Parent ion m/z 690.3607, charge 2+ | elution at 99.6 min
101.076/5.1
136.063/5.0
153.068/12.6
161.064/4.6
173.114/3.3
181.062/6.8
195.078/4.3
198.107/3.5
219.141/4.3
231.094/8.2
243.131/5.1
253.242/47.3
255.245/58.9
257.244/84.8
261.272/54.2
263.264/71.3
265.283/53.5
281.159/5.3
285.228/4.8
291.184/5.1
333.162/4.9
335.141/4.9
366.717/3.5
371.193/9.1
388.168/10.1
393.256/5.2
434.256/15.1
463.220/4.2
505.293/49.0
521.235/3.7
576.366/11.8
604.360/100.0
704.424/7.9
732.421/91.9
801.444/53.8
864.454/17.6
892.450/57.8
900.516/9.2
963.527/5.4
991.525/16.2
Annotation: 243.131 y2-H2O; 371.193 y3-H2O; 434.256 b1; 505.293 b2; 576.366 a3; 604.360 b3; 704.424 a4; 732.421 b4; 864.454 a5; 892.450 b5; 963.527 a6; 991.525 b6
Possible identities:
* (tmtpro)-EAVQC(cam)VQEL - secure, 98%
Modified residues: a TMTpro tag on the N-terminus and carbamidomethylation on C5; Elemental formula: C52[13C]7H99N13[15N]2O20S; Precursor error: -1.3 ppm; Share of listed intensity explained: 42%; Backbone bonds with an ion: 6 of 8; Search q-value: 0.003; Residues the ladder does not order: Q7-L9

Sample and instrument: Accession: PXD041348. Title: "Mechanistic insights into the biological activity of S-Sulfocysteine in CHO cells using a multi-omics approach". Species: Cricetulus griseus. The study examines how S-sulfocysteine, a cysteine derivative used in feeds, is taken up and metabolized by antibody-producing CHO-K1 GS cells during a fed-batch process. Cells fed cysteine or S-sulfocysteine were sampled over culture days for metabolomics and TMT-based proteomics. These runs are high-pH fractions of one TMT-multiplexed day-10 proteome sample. Conditions of this sample: run type: fraction series; strain: CHO-K1 GS; material: cells; extract: tryptic peptides, high pH reversed-phase fraction; fraction: fraction 1. The digesting enzyme was trypsin. Instrument: timsTOF Pro.